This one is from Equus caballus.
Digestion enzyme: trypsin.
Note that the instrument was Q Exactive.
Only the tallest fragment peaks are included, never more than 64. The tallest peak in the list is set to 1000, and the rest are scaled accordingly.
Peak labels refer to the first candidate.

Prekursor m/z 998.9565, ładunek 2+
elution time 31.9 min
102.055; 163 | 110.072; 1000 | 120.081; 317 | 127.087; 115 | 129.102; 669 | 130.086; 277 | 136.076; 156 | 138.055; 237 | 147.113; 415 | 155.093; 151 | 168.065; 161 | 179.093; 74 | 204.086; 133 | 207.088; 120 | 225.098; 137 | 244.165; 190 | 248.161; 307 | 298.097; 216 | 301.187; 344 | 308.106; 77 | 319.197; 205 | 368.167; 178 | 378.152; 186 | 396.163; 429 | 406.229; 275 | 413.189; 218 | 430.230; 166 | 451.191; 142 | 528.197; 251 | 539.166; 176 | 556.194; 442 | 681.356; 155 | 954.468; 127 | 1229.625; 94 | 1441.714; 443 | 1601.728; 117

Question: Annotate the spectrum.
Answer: imm(H) at 110.072, imm(F) at 120.081, y1-H2O at 129.102, y1-NH3 at 130.086, y1 at 147.113, int. SH-H2O at 207.088, int. SH at 225.098, y2 at 248.161, int. HC(cam) at 298.097, y3-H2O at 301.187, int. FC(cam) at 308.106, y3 at 319.197, a4 at 368.167, b4-H2O at 378.152, b4 at 396.163, y4 at 406.229, a5 at 528.197, b5-NH3 at 539.166, b5 at 556.194, y6 at 681.356, y8 at 954.468, y10 at 1229.625, y12 at 1441.714

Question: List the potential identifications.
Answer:
1) NGSHC(cam)PDKFC(cam)LFQSATK (prob. 0.99)

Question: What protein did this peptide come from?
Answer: Serotransferrin (TF, P27425), residues 638 to 654 (other genes whose proteins hold it: 2).

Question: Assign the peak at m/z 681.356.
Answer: Ion: y6. m/z: 681.356. Corresponds to the last 6 residues (FQSATK), charge 1+.

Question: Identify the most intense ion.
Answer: What appears at m/z 110.072 is imm(H), namely the immonium ion of histidine.

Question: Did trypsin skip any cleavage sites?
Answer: Yes, 1; the enzyme did not cut after K8.